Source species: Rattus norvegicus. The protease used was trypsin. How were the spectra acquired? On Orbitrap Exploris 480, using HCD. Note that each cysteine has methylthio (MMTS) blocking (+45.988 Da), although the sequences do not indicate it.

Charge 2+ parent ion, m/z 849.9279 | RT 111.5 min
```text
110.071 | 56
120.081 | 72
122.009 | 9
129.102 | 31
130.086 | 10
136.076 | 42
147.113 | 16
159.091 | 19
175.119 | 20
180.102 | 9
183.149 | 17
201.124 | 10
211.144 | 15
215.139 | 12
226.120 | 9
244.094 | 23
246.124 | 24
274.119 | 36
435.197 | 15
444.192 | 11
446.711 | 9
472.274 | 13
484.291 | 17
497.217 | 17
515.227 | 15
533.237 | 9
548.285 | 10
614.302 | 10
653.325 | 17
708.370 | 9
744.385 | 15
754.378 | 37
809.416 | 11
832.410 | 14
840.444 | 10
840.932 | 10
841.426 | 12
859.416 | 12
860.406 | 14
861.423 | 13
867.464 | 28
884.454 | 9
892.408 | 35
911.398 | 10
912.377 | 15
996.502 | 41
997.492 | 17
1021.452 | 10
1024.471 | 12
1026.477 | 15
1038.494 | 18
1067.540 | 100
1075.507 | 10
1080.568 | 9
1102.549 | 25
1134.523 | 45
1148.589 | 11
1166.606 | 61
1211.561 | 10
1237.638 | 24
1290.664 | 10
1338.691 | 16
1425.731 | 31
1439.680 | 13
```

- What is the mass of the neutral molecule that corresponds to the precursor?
  That works out to 1697.841 Da: (m/z − 1.00728) × 2.

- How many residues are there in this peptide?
  Number of residues: 15.

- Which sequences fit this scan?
  SWSTAVAEITSDYLR
ID confidence: 99%

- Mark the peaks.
  y1 at 175.119, y5 at 653.325, y6 at 754.378, y7 at 867.464, y8 at 996.502, y9 at 1067.540, y10 at 1166.606, y11 at 1237.638, y12 at 1338.691, y13 at 1425.731, b2 at 274.119, b5 at 533.237, y4-18 at 548.285, y10-18 at 1148.589, b4-18 at 444.192, b5-18 at 515.227, b6-18 at 614.302, a2 at 246.124, internal-IT at 215.139, imm Y at 136.076, imm W at 159.091